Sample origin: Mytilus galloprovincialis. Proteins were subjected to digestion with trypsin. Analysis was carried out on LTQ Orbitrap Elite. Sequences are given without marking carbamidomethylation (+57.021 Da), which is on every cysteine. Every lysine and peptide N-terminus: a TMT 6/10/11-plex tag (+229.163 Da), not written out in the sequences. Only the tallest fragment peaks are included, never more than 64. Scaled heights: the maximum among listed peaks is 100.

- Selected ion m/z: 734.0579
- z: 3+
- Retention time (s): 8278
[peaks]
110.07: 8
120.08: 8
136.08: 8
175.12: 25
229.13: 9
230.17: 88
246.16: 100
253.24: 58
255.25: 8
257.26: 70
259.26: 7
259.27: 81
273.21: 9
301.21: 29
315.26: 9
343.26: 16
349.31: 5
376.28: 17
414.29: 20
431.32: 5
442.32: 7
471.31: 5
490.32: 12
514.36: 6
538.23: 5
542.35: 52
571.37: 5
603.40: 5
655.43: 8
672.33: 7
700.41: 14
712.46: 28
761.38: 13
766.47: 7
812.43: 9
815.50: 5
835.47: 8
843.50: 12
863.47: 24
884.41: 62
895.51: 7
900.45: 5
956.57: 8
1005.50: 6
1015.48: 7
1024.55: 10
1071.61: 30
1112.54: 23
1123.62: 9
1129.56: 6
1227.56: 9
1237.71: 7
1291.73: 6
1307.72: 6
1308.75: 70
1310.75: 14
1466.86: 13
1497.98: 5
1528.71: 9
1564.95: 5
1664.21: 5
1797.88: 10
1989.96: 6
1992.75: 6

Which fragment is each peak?
| m/z | ion |
|---|---|
| 175.12 | y_1 +R |
| 246.16 | y_2 +A |
| 761.38 | y_7 |
| 1129.56 | y_10 +PDR |
| 301.21 | b_1 +A |
| 414.29 | b_2 +I |
| 542.35 | b_3 +Q |
| 655.43 | b_4 +I |
| 712.46 | b_5 +G |
| 843.50 | b_6 +M |
| 956.57 | b_7 +L |
| 1071.61 | b_8 +D |
| 229.13 | y_2-NH3 |
| 900.45 | y_8-NH3 |
| 1015.48 | y_9-NH3 |
| 1112.54 | y_10-NH3 |
| 1227.56 | y_11-NH3 |
| 1528.71 | y_14-NH3 |
| 273.21 | a_1 |
| 514.36 | a_3 |
| 815.50 | a_6 |
| 230.17 | whole tag |

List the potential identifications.
AIQIGMLDPDRGEITDAR
P(correct): 99%
Looks chimeric with: LVEEYLNK, 2+, precursor 733.44. Ions: y_1 376.28, b_2 442.32, y_2 490.32, b_3 571.37, y_3 603.40, b_4 700.41, y_4 766.47, b_5 863.47, y_5 895.51, y_6 1024.55, y_7 1123.62